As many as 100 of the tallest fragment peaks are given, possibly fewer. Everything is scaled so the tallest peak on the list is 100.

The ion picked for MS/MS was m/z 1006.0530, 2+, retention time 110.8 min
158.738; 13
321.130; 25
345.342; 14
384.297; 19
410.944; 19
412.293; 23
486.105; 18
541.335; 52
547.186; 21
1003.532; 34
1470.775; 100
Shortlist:
  KGLLEPGDVVGPAAGGAAYLR (0.60)
  none of these (0.40)
Measured neutral mass: 2010.091 Da
Ion assignments: y16 (1470.775); b5 (541.335); y11 (1003.532); b4 (412.293); a4 (384.297)

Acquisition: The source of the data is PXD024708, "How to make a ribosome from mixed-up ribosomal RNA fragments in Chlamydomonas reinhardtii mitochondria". The sample was taken from Chlamydomonas reinhardtii. Methanol/ammonium acetate precipitation, DTT reduction, iodoacetamide alkylation, trypsin digestion; nanoLC (C18, 160 min gradient) on Q Exactive Plus, positive mode DDA, HCD top10. Peptides were produced with trypsin as the protease.